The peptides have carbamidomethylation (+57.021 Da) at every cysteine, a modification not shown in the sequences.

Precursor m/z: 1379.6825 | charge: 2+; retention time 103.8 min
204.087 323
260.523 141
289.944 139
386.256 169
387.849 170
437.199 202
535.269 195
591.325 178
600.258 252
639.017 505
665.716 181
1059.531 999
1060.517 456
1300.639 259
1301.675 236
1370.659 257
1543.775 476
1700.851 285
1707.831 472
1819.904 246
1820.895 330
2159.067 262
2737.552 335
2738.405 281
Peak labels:
- 535.269: y4
- 1060.517: y9
- 1301.675: y12
- 1707.831: y15
- 1820.895: y16
- 2159.067: y20
- 600.258: b7
- 1370.659: prec-H2O++
Candidates:
1. APSAGTDGPLALYGWGALPAEN(deam)ISLCR (0.40)

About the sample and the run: Species sampled: Mus musculus. Whole mouse brain lysed in SDC, reduced/alkylated, trypsin digested, HLB-SPE cleanup; Easy-nLC 1000 with 7 cm C18-AQ column, 12 or 120 min gradients, Q Exactive positive mode, top-15 DDA HCD. Sample conditions: material: brain tryptic digest; dose: 100 ng peptide injected. For digestion, trypsin was used. Fragment spectra were generated by HCD and measured on Q Exactive.